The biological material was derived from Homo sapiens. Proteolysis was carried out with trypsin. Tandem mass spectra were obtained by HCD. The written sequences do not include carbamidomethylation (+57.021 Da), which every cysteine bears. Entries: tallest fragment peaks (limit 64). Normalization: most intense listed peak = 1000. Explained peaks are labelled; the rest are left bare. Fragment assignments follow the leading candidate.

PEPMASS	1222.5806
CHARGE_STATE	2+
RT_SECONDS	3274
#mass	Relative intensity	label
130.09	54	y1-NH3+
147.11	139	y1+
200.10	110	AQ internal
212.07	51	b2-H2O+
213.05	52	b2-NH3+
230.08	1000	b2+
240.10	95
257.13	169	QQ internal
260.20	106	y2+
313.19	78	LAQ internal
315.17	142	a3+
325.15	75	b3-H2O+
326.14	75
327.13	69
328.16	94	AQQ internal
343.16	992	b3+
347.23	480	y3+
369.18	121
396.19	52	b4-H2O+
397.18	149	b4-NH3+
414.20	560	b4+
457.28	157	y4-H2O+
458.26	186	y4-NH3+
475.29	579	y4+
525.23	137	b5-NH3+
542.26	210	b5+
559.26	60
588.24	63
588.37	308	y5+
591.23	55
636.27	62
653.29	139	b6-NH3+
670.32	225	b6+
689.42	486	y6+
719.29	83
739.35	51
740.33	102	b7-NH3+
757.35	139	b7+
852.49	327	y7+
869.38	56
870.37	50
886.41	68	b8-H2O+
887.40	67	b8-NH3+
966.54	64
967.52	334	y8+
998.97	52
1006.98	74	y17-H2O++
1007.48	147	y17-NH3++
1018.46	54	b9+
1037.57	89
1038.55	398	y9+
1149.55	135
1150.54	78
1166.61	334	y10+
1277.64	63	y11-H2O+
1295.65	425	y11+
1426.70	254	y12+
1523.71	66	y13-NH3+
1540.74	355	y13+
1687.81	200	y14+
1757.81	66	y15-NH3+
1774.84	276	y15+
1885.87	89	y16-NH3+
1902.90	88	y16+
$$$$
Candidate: DNLAQQSFNMEQAN(+0.98)YTIQSLK
Est. probability: 95%
Close rivals: none found
PTMs: deamidation on N14
Formula: C104H162N28O38S
Error: +5.8 ppm
Matched intensity: 89%
Bond coverage: 19 of 20
Protein match: Charged multivesicular body protein 5 (CHMP5, Q9NZZ3)
Species: Homo sapiens
Measured neutral mass: 2443.147 Da